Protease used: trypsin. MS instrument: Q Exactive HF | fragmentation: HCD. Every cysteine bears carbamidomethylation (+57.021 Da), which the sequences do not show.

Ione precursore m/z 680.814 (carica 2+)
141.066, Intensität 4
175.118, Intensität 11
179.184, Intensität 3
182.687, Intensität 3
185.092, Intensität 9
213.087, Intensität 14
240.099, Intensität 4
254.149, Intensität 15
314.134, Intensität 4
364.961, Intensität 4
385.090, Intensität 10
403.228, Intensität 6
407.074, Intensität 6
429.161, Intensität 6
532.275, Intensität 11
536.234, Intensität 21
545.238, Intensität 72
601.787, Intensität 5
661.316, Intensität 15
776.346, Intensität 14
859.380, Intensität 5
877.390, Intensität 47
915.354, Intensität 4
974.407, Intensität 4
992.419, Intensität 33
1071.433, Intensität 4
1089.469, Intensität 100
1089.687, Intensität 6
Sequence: GTLPDTDEEVER
Match confidence: near certain
Other candidates: none
Modifications: none; Chemical formula: C55H89N15O25; Theoretical neutral mass: 1359.6154 Da; Explained intensity: 90%
Peak assignments: [(175.118, "y1"), (403.228, "y3"), (532.275, "y4"), (661.316, "y5"), (776.346, "y6"), (877.390, "y7"), (992.419, "y8"), (1089.469, "y9"), (545.238, "y9++"), (601.787, "y10++"), (859.380, "y7-H2O"), (974.407, "y8-H2O"), (536.234, "y9-H2O++"), (141.066, "b2-H2O"), (254.149, "b3-H2O"), (185.092, "int. PD-CO"), (213.087, "int. PD"), (314.134, "int. PDT"), (429.161, "int. PDTD")]